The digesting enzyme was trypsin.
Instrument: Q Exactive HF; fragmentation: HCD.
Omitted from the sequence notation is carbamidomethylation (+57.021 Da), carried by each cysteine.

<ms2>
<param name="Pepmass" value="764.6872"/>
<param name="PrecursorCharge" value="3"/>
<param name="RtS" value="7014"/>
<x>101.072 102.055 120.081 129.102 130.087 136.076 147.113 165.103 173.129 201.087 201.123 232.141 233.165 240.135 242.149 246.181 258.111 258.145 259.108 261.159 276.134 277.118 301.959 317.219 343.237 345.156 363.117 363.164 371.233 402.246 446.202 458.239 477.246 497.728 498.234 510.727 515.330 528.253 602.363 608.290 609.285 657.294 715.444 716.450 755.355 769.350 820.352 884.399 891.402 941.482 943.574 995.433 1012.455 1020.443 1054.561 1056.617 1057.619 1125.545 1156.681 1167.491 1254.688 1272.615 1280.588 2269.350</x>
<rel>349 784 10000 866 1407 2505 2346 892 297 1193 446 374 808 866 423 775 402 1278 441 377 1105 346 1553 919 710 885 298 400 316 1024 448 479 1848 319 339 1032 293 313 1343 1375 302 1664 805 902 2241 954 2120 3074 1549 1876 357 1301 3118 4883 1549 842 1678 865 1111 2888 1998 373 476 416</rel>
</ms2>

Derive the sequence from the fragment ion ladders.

The 3+ precursor at m/z 764.6872 corresponds to a neutral mass of 2291.040 Da.

y-ion series, C-terminus onward, starting at 19.018 (water plus a proton):
y1 147.113: +128.095 = K
y2 246.181: +99.068 = V
y3 317.219: +71.038 = A
y4 477.246: +160.027 = C(+57.02)
y5 608.290: +131.044 = M
y6 755.355: +147.065 = F
y7 884.399: +129.044 = E
y8 1012.455: +128.056 = Q
y9 1125.545: +113.090 = L/I
y10 1272.615: +147.070 = F
What remains between the final y ion and the whole peptide (MH+)? 1019.43 = a gap (residues unknown)

For the b series, read from the N-terminus and start from a proton (1.007):
b 528.253: +527.246 = a gap (residues unknown)
b 657.294: +129.041 = E
b 820.352: +163.058 = Y
b 891.402: +71.050 = A
b 1020.443: +129.041 = E
b 1280.588: +260.145 = maybe F + L/I; order not shown

Partial sequence: <527.246>EYAEFLQEFMCAVK. L is written for L/I.

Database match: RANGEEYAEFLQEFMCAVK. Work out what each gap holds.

527.246: RANGE, 527.245 by calculation
Its calculated mass is 2291.035 Da, and the precursor gives 2291.040.

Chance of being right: 99%
Peak assignments: 147.113 -> y1 | 246.181 -> y2 | 317.219 -> y3 | 477.246 -> y4 | 608.290 -> y5 | 755.355 -> y6 | 884.399 -> y7 | 1012.455 -> y8 | 1125.545 -> y9 | 1272.615 -> y10 | 528.253 -> b5 | 657.294 -> b6 | 820.352 -> b7 | 891.402 -> b8 | 446.202 -> b8^2 | 1020.443 -> b9 | 510.727 -> b9^2 | 1167.491 -> b10 | 1280.588 -> b11 | 769.350 -> b13^2 | 129.102 -> y1-18 | 130.087 -> y1-17 | 995.433 -> y8-17 | 497.728 -> y8-18^2 | 201.087 -> int(AE) | 233.165 -> int(FL-28) | 242.149 -> int(LQ) | 259.108 -> int(EF-18) | 261.159 -> int(FL) | 277.118 -> int(EF) | 363.117 -> int(MCA) | 101.072 -> imm(Q) | 102.055 -> imm(E) | 120.081 -> imm(F) | 136.076 -> imm(Y) | 498.234 -> y8-18^2 isotope